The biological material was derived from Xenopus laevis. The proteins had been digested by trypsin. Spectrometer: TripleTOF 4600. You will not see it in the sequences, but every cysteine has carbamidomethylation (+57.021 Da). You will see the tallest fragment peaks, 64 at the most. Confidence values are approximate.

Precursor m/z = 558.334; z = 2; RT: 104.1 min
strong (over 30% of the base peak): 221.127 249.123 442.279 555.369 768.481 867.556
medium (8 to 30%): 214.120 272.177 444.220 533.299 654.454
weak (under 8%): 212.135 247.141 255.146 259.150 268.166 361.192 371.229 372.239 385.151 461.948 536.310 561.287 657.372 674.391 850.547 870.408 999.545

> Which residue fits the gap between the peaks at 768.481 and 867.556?
Peak-to-peak difference 99.075; matches valine (V), residue mass 99.068.

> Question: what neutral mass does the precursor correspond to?
1114.653 Da, which is the difference m/z − 1.00728 multiplied by 2.

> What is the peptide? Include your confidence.
TFVNVIAVPR
Assignment confidence: almost certain, 99%

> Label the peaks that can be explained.
VN internal (214.12); a2 (221.13); b2 (249.12); y2-NH3 (255.15); y2 (272.18); FVN internal (361.19); y4 (442.28); b4-H2O (444.22); y5 (555.37); b6-NH3 (657.37); b6 (674.39); y7 (768.48); y8 (867.56)